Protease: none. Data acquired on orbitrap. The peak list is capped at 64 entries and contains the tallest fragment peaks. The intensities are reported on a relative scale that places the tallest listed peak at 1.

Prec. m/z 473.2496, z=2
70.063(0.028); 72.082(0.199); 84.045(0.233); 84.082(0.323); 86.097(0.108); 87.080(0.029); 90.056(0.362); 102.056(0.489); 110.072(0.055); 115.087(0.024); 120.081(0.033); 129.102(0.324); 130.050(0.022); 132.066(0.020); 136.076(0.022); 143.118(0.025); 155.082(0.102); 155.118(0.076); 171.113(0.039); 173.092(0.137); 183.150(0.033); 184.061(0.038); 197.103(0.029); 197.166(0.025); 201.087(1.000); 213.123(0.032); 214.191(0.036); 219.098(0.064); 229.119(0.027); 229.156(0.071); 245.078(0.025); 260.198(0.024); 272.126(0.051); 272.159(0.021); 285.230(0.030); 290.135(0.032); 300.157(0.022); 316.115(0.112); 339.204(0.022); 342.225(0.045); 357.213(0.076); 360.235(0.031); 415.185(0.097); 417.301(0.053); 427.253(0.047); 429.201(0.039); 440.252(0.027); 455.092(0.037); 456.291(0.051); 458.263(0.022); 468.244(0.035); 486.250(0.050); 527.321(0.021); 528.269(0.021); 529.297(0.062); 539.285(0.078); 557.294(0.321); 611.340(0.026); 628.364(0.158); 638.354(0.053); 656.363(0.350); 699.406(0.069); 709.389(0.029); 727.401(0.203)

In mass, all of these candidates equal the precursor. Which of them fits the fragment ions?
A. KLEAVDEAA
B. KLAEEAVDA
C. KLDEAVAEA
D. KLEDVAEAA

KLDEAVAEA, candidate C. Count the b and y ions that match: 3 for A, 1 for B, 7 for C and 4 for D.

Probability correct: 99%
Fragment annotation: 72.082 imm V | 84.045 imm E-H2O | 84.082 imm K-NH3 | 86.097 imm L/I | 90.056 y1 | 102.056 imm E | 143.118 AV-CO internal | 171.113 AV internal | 201.087 y2-H2O | 214.191 a2 | 219.098 y2 | 229.119 LD internal | 245.078 DE internal | 272.126 y3-H2O | 290.135 y3 | 300.157 EAV internal | 316.115 DEA internal | 339.204 b3-H2O | 357.213 b3 | 415.185 DEAV internal | 429.201 LDEA internal | 468.244 b4-H2O | 529.297 a5 | 539.285 b5-H2O | 557.294 b5 | 628.364 a6 | 638.354 b6-H2O | 656.363 b6 | 699.406 a7 | 709.389 b7-H2O | 727.401 b7